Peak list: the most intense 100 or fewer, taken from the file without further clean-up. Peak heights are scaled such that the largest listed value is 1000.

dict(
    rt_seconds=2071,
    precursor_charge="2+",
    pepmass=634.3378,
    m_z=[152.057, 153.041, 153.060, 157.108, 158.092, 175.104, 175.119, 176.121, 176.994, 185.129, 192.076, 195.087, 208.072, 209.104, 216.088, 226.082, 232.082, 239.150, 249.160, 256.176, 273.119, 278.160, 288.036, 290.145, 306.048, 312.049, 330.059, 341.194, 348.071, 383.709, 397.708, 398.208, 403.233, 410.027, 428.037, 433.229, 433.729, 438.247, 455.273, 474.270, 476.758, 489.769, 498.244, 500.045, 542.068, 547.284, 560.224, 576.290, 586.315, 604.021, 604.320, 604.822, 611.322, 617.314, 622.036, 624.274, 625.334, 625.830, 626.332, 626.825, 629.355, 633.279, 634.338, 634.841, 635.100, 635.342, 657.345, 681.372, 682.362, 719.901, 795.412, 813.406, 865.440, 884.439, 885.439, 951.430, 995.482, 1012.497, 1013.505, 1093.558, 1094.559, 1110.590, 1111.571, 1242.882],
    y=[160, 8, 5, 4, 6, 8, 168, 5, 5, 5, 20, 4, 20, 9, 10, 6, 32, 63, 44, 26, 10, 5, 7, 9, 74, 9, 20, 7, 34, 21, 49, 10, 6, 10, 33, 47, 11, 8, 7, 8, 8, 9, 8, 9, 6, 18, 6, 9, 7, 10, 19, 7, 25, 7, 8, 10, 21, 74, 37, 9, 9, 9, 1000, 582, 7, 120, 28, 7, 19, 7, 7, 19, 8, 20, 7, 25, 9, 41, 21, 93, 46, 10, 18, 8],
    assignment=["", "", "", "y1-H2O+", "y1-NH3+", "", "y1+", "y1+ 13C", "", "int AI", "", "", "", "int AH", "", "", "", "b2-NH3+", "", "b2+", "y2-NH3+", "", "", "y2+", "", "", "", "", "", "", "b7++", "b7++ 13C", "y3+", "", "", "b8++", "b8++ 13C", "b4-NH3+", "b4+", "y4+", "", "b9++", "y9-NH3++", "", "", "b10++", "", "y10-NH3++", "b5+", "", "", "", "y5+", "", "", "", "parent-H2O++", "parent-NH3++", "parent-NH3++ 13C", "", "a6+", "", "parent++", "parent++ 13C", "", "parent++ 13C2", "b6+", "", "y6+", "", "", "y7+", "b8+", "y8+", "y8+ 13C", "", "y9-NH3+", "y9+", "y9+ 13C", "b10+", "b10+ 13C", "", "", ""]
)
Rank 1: VRQAMAHAIDR
Confidence: 99%
Could also be: n/a
Theoretical neutral mass: 1266.6615 Da
Precursor mass error: -0.4 ppm
Share of listed intensity explained: 78%
Protein's organism: Ruegeria pomeroyi
Measured neutral mass: 1266.661 Da
Residues the ladder does not order: V1-R2

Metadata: Species in the dataset: Alteromonas macleodii and Ruegeria pomeroyi DSS-3. Conditions of this sample: strain: DSS-3; material: cells; medium: glucose + acetate. enzyme=trypsin. Measured on Orbitrap Fusion.